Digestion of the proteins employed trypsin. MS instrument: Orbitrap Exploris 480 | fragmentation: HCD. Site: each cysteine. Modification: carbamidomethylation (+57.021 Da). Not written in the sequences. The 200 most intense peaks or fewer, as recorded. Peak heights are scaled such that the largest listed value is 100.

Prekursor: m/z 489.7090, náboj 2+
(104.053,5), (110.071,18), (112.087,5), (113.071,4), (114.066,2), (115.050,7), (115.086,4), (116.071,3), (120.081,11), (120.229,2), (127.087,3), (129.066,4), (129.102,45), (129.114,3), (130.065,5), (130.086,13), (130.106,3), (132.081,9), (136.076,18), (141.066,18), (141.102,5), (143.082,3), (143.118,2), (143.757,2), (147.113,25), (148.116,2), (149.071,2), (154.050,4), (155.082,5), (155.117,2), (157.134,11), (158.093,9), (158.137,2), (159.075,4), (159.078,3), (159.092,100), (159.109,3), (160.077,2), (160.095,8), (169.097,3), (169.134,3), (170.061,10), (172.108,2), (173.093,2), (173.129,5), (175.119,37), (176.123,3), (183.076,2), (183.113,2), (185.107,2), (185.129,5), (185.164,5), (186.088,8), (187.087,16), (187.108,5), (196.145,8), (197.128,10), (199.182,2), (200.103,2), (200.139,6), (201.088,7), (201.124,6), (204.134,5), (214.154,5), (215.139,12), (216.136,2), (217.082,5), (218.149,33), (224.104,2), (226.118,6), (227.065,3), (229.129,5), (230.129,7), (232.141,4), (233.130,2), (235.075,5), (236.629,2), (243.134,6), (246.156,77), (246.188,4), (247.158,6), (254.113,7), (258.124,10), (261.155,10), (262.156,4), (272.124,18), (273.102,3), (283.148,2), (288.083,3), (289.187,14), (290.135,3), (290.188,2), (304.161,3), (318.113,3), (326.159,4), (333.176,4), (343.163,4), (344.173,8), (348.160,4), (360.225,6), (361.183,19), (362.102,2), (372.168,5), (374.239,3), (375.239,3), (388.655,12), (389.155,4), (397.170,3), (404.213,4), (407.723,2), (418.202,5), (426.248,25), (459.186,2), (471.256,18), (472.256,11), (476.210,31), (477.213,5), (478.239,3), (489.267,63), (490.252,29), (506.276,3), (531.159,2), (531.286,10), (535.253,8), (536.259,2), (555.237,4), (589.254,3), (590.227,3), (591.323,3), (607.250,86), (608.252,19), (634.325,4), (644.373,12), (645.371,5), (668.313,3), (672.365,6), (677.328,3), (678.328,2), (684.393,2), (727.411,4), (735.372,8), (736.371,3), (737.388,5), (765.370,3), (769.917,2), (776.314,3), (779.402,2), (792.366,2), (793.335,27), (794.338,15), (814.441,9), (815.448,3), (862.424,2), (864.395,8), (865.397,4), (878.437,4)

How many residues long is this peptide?
Peptide length = 9 residues.

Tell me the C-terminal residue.
Arginine (R).

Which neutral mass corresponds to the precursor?
977.403 Da, which is the difference m/z − 1.00728 multiplied by 2.

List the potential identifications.
GGAWMDDAR, probability 0.99

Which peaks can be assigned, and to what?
{"104.05": "Imm-M", "112.09": "Imm-R-NH3", "115.05": "b2", "129.11": "Imm-R", "158.09": "a3", "159.09": "Imm-W", "160.10": "Imm-W M+1", "175.12": "y1", "176.12": "y1 M+1", "186.09": "b3", "229.13": "y2-NH3", "246.16": "y2", "247.16": "y2 M+1", "344.17": "a4", "361.18": "y3", "362.10": "internal MDD", "372.17": "b4", "388.66": "y6-NH3++", "389.16": "y6-NH3++ M+1", "397.17": "y6++", "459.19": "y4-NH3", "476.21": "y4", "477.21": "y4 M+1", "590.23": "y5-NH3", "607.25": "y5", "608.25": "y5 M+1", "793.34": "y6", "794.34": "y6 M+1"}

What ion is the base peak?
m/z 159.092 is identified as Imm-W, representing the immonium ion of tryptophan.